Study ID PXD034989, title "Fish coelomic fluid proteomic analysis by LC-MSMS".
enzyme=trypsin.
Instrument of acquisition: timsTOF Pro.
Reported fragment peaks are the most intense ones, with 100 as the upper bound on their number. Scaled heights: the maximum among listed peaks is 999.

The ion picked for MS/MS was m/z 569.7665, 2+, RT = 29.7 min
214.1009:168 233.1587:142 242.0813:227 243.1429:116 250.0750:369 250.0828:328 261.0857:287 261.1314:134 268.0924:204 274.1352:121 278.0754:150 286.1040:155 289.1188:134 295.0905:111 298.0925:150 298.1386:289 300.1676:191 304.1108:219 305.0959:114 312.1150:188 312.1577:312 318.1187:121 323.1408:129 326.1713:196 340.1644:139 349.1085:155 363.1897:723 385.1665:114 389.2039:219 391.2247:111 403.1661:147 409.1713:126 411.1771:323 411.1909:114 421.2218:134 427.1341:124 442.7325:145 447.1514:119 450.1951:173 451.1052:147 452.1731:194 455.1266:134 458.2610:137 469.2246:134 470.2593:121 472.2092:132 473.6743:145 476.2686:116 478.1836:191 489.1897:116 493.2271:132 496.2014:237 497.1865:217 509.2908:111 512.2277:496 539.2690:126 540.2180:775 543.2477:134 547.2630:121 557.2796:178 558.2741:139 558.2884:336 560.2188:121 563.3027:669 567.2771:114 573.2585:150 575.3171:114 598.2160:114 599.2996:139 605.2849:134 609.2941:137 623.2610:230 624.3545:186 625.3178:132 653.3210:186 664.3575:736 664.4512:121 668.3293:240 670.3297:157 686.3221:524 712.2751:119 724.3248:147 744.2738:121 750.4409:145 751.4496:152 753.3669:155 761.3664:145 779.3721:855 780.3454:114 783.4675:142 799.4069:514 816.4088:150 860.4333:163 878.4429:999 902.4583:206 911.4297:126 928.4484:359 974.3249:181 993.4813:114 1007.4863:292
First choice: MEVDTSLSEK, 99%
Modified residues: none; Molecular formula: C46H79N11O20S; Share of listed intensity explained: 27%; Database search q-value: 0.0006; Residues the ladder does not order: S8-K10
Labelled peaks:
mz,ion
878.4429,y8
779.3721,y7
664.3575,y6
363.1897,y3
563.3027,y5
1007.4863,y9
261.0857,b2
304.1108,internal DTS
389.2039,internal TSLS
860.4333,y8-H2O
286.1040,internal DTS-H2O
761.3664,y7-H2O
458.2610,y4-H2O
476.2686,y4